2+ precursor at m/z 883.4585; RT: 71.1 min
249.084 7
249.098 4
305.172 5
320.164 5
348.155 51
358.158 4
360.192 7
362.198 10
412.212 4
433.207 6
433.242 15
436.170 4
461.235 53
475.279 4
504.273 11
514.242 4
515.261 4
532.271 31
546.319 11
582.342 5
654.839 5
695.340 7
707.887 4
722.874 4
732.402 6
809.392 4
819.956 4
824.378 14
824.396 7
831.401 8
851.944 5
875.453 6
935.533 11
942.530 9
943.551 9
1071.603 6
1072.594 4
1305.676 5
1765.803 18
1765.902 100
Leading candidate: TM[Oxidation]VIAYEPIWAIGTGK
Certainty: 99%
Modifications: oxidation on M2 | Mass error: -5.4 ppm | Backbone bonds with an ion: 10 of 15 | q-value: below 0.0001 | Residues the ladder does not order: T1-M2, P8-I9, G13-K16
Ions assigned: 249.084 b2, 320.164 a3, 348.155 b3, 360.192 internal M[Oxidation]VI, 362.198 y4, 433.242 a4, 461.235 b4, 475.279 y5, 532.271 b5, 546.319 y6, 695.340 b6, 732.402 y7, 824.378 b7, 942.530 y9, 1071.603 y10, 1305.676 y12, 1765.902 precursor

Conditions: The sample was digested using trypsin.